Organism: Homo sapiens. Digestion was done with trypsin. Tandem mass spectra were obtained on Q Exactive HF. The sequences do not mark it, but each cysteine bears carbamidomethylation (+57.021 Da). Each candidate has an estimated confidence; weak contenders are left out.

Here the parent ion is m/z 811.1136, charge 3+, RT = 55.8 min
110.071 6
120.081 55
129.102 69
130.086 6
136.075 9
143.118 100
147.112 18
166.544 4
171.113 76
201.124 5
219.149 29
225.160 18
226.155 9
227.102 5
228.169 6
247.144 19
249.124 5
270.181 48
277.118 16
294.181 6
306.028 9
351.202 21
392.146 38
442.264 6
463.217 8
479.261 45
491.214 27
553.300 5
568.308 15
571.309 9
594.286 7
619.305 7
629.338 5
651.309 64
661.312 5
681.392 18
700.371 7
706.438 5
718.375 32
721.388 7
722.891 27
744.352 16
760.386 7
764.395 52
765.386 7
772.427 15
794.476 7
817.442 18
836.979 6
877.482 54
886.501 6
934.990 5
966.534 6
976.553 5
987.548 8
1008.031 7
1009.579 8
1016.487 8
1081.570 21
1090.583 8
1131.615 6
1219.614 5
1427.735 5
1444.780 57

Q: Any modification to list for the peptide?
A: No, there is none to report.

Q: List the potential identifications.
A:
1) GIVFEDVKVPKENVLIGDGAGFK (prob. 0.99)

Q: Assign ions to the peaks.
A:
143.118: a2
171.113: b2
129.102: y1-H2O
651.309: y7
1444.780: y14
120.081: immonium F
877.482: y9
764.395: y8
270.181: b3
479.261: y5
392.146: internal FED
219.149: internal VF-CO
722.891: y14²⁺
491.214: internal VFED
1081.570: y20²⁺
351.202: y3
247.144: internal VF
147.112: y1
681.392: internal PKENVL
277.118: internal FE
772.427: y15²⁺
568.308: internal PKENV
226.155: internal PK
987.548: b9
1090.583: y11
760.386: b7
594.286: y6
721.388: y20³⁺
1008.031: y19²⁺
294.181: y2
130.086: y1-NH3
442.264: internal DVKV
228.169: internal VK
249.124: internal FE-CO
1427.735: y14-NH3
976.553: y10
1219.614: y12
661.312: b6